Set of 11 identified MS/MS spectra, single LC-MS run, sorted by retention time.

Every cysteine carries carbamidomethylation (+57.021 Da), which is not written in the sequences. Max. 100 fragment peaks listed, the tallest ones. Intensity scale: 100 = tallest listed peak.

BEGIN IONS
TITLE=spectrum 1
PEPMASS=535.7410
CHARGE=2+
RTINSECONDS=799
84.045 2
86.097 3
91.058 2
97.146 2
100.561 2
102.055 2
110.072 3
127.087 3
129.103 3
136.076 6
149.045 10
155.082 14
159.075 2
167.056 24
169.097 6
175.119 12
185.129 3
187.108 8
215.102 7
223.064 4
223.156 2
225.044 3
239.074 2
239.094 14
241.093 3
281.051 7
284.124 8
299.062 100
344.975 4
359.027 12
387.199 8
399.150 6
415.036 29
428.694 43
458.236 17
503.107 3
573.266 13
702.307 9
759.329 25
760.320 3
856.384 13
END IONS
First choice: VDPGEDAPDR - 0.99
Modifications: none | Chemical formula: C43H67N13O19
Ions assigned:
mz,ion
84.045,E-H2O immonium
102.055,E immonium
175.119,y1
187.108,a2
215.102,b2
284.124,int PGE
387.199,y3
399.150,int DPGE
428.694,y8²⁺
458.236,y4
573.266,y5
702.307,y6
759.329,y7
856.384,y8

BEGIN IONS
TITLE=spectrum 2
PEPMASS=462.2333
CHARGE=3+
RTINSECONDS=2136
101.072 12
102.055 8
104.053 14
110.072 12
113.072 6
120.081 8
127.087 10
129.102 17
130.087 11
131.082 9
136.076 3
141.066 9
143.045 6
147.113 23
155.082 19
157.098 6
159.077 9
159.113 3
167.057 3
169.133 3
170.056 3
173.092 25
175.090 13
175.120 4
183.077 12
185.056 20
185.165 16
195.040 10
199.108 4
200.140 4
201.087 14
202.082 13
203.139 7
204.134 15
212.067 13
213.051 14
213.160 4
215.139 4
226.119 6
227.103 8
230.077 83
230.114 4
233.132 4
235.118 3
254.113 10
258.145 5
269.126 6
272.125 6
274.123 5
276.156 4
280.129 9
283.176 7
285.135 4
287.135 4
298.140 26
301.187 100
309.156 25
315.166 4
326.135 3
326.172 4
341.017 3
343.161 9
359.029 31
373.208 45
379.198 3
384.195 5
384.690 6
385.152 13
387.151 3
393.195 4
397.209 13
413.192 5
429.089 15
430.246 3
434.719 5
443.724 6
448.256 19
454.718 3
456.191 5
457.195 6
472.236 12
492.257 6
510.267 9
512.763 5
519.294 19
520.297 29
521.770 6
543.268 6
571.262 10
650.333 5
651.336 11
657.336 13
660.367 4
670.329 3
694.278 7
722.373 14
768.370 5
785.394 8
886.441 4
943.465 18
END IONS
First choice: DNIVGTQFHPEK - 0.99
Modifications: none | Chemical formula: C61H93N17O20
Ions assigned:
mz,ion
101.072,Q immonium
102.055,E immonium
110.072,H immonium
120.081,F immonium
129.102,y1-H2O
130.087,y1-NH3
147.113,y1
202.082,a2
212.067,b2-H2O
213.051,b2-NH3
230.077,b2
258.145,y2-H2O
269.126,int GTQ-H2O
276.156,y2
287.135,int GTQ
315.166,a3
326.135,b3-NH3
343.161,b3
373.208,y3
384.195,y6-H2O²⁺
384.690,y6-NH3²⁺
413.192,int QFH
434.719,y7-H2O²⁺
443.724,y7²⁺
472.236,y8²⁺
492.257,y4-H2O
510.267,y4
512.763,y9-H2O²⁺
521.770,y9²⁺
657.336,y5
768.370,y6-NH3
785.394,y6
886.441,y7
943.465,y8
Probably mixed in: EAAMAFPGK, 2+, precursor 461.23. Ions: b2 201.087, y2 204.134, b3 272.125, y3 301.187, y4 448.256, y5 519.294, y6 650.333

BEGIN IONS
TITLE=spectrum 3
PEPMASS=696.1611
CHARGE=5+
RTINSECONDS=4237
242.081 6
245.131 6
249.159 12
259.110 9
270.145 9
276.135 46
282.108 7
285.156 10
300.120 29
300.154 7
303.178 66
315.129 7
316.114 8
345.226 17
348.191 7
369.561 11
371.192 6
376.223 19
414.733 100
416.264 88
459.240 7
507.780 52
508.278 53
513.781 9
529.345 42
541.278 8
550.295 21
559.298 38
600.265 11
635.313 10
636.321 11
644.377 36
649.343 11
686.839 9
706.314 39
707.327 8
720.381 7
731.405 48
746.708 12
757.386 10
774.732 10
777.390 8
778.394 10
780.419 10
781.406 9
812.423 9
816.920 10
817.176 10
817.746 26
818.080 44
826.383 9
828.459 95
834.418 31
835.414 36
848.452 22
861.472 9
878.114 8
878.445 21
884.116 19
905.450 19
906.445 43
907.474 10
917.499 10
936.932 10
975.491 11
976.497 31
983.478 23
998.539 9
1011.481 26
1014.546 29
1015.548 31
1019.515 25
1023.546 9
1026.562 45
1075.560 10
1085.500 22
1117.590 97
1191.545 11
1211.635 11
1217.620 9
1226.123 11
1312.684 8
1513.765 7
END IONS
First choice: NVAGDRAEVVSITKPGAEIHNYEPTPSDLIGAR - 0.90
Modifications: none | Chemical formula: C150H242N44O51
Ions assigned:
mz,ion
282.108,int PSD-H2O
285.156,b3
300.120,int PSD
300.154,int AEV
303.178,y3
371.192,int GAEI
414.733,y8²⁺
416.264,y4
513.781,y10²⁺
529.345,y5
644.377,y6
720.381,b21³⁺
731.405,y7
774.732,b22³⁺
817.746,b23³⁺
818.080,b23³⁺ isotope
828.459,y8
906.445,y16²⁺
983.478,b28³⁺
1026.562,y10
1211.635,b12
1217.620,b23-NH3²⁺
1226.123,b23²⁺
1312.684,b13

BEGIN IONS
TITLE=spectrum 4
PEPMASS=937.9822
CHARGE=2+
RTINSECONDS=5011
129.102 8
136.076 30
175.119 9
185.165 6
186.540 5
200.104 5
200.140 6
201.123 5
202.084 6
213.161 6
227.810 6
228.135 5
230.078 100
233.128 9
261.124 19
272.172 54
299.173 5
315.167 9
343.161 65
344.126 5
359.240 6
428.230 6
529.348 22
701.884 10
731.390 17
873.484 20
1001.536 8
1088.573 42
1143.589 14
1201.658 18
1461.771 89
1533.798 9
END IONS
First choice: DNIAPYLSQTQDGLALR - 0.99
Modifications: none | Chemical formula: C81H131N23O28
Ions assigned:
mz,ion
136.076,Y immonium
175.119,y1
200.140,int NI-CO
201.123,int LS
202.084,a2
228.135,int NI
230.078,b2
233.128,int PY-CO
261.124,int PY
299.173,int NIA
315.167,a3
343.161,b3
359.240,y3
529.348,y5
731.390,y13²⁺
873.484,y8
1001.536,y9
1088.573,y10
1201.658,y11
1461.771,y13

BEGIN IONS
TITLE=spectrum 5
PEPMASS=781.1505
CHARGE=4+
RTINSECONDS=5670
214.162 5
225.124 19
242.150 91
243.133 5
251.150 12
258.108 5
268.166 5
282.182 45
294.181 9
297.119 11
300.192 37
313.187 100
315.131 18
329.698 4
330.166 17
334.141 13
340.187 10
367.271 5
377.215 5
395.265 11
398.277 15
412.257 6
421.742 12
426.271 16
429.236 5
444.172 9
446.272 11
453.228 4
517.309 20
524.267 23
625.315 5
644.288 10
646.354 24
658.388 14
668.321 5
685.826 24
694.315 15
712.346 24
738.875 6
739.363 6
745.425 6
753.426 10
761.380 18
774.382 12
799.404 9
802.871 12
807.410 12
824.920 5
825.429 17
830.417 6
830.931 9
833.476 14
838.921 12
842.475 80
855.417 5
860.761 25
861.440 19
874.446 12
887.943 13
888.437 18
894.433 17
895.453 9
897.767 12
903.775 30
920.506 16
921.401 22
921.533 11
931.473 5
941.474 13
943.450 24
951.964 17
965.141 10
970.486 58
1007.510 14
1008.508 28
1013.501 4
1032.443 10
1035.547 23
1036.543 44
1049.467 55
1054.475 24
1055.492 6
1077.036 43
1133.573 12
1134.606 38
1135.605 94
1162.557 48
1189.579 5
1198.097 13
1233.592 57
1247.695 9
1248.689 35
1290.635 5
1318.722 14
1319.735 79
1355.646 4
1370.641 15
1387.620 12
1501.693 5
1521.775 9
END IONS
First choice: VISIEGQEIHIQGLSFHALQCDEAGTIR - 0.99
Modifications: only the fixed ones | Chemical formula: C135H217N39O44S
Ions assigned:
mz,ion
258.108,int EAG
282.182,b3-H2O
297.119,int EGQ-H2O
300.192,b3
315.131,int EGQ
330.166,int SIE
395.265,b4-H2O
412.257,int IQGL
444.172,int EGQE
446.272,y4
517.309,y5
646.354,y6
685.826,y12²⁺
761.380,y7
802.871,y14²⁺
860.761,y23³⁺
887.943,y16²⁺
888.437,y16²⁺ isotope
903.775,y24³⁺
921.401,y8
941.474,y25³⁺
943.450,y17-NH3²⁺
951.964,y17²⁺
970.486,y26³⁺
1008.508,y18²⁺
1032.443,y9-NH3
1049.467,y9
1077.036,y19²⁺
1133.573,y20²⁺
1162.557,y10
1189.579,y21-NH3²⁺
1198.097,y21²⁺
1233.592,y11
1290.635,y23²⁺
1370.641,y12
Probably mixed in: LQAIVDSPLVTEFK, 2+, precursor 780.44. Ions: b2 242.150, y2 294.181, b3 313.187, b4 426.271, y7 833.476, y8 920.506, y10 1134.606, y11 1247.695, y12 1318.722

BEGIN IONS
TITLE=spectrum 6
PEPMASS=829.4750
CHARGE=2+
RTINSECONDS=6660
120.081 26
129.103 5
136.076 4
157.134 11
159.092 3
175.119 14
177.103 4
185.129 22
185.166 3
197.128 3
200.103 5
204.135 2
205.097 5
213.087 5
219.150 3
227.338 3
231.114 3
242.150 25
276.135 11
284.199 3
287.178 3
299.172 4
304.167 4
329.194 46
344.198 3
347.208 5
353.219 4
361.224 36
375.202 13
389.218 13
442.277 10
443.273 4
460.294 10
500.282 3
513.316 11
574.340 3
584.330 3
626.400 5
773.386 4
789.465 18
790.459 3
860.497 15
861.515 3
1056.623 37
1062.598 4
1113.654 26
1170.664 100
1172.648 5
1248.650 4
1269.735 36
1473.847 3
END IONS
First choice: LAGFVGGPVAYLALPGR - 0.99
Modifications: none | Chemical formula: C79H124N20O19
Ions assigned:
mz,ion
120.081,F immonium
136.076,Y immonium
157.134,a2
175.119,y1
177.103,int GF-CO
185.129,b2
197.128,int PV
205.097,int GF
242.150,b3
276.135,int AGF
304.167,int GFV
329.194,y3
361.224,a4
375.202,int AGFV
389.218,b4
442.277,y4
513.316,y5
626.400,y6
789.465,y7
860.497,y8
1056.623,y10
1113.654,y11
1170.664,y12
1269.735,y13

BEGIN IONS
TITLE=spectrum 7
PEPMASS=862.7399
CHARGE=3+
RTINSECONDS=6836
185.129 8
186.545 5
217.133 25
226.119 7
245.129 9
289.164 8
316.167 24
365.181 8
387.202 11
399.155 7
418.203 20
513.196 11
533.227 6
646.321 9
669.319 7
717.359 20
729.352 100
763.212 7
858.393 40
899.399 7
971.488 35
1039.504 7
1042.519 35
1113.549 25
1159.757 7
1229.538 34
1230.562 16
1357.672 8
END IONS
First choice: AALGDAFAPDDANPFAALEPVDEGGR - 0.90
Modifications: none | Chemical formula: C113H168N30O40
Ions assigned:
mz,ion
185.129,int AL
217.133,int PF-CO
245.129,int PF
289.164,y3
316.167,int FAP
365.181,y7²⁺
387.202,int AFAP
418.203,y4
513.196,int PDDAN
533.227,y5
646.321,b7
717.359,b8
729.352,y7
858.393,y8
971.488,y9
1042.519,y10
1113.549,y11
1229.538,b13
1357.672,y13

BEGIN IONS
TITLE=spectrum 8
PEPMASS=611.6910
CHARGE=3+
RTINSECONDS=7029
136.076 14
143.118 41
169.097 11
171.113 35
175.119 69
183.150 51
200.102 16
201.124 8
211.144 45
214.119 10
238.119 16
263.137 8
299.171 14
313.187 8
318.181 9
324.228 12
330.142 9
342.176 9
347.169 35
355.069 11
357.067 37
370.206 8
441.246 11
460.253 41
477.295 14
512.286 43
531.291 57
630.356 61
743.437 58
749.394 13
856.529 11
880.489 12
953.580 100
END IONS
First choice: VAQAAAPASLPLLVALGDR - 0.99
Modifications: none | Chemical formula: C82H141N23O24
Ions assigned:
mz,ion
143.118,a2
169.097,int AP
171.113,b2
175.119,y1
183.150,int LP-CO
200.102,int AQ
201.124,int SL
211.144,int LP
214.119,int AAA
299.171,b3
324.228,int LPL
330.142,y3-NH3
342.176,int AQAA
347.169,y3
370.206,b4
441.246,b5
460.253,y4
477.295,y9²⁺
512.286,b6
531.291,y5
630.356,y6
743.437,y7
749.394,b9-H2O
856.529,y8
880.489,b10
953.580,y9

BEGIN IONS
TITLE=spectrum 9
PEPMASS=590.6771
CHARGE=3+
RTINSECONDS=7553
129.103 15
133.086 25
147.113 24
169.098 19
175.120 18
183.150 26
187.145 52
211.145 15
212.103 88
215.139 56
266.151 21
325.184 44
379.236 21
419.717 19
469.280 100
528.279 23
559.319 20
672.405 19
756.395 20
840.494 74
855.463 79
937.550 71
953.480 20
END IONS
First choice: TLLFSATVPPAIEALAR - 0.90
Modifications: none | Chemical formula: C82H136N20O23
Ions assigned:
mz,ion
169.098,int PA
175.120,y1
187.145,a2
215.139,b2
266.151,int PPA
379.236,int PPAI
469.280,y9²⁺
559.319,y5
672.405,y6
840.494,y8
937.550,y9

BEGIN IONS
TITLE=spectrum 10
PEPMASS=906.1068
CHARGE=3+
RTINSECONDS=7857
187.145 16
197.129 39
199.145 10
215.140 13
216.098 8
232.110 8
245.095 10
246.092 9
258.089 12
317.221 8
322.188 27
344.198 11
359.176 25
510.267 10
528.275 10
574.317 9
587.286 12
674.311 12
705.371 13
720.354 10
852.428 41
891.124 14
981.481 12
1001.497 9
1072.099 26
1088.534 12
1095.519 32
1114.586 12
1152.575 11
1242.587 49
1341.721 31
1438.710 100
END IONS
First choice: TLGANAYGGTLCVPVFNEFMQEAVK - 0.90
Modifications: only the fixed ones | Chemical formula: C121H186N30O37S2
Ions assigned:
mz,ion
187.145,a2
197.129,b2-H2O
215.140,b2
216.098,int GGT
317.221,y3
344.198,int PVF
510.267,b6-H2O
528.275,b6
574.317,y5
587.286,int PVFNE
674.311,b7-NH3
705.371,y6
852.428,y7
981.481,y8
1001.497,b11-H2O
1095.519,y9
1242.587,y10
1438.710,y12

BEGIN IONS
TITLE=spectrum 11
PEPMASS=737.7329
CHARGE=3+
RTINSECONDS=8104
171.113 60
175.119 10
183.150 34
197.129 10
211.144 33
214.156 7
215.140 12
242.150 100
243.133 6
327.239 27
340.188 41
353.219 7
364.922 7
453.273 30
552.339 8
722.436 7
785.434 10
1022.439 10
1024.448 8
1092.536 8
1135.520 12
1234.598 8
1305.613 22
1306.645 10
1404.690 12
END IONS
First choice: IGALPIEIVAVISNHMDYQK - 0.90
Modifications: none | Chemical formula: C100H163N25O29S
Ions assigned:
mz,ion
171.113,b2
183.150,int LP-CO
211.144,int LP
214.156,a3
215.140,int IE-CO
242.150,b3
243.133,int IE
340.188,int PIE
453.273,int LPIE
552.339,int PIEIV
1022.439,y8
1135.520,y9
1234.598,y10
1305.613,y11
1404.690,y12

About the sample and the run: The sample material stems from Paracoccus denitrificans PD1222. The study asks how marine Proteobacteria assimilate glyoxylate derived from glycolate, and proposes the β-hydroxyaspartate cycle. The proteome of Paracoccus denitrificans grown on glycolate was compared with growth on succinate, with four replicate cultures per carbon source. Mid-exponential cells in minimal medium with succinate or glycolate; SDS lysis with heat and sonication, TCEP reduction, iodoacetamide alkylation, SP3 cleanup, trypsin digestion, C18 desalting; LC-MS/MS on Q Exactive. The sample: strain: PD1222; material: cells; time: mid-exponential phase; extract: SDS lysate, tryptic peptides (SP3). The peptides come from proteins digested with trypsin. The experiment used Q Exactive as its mass spectrometer.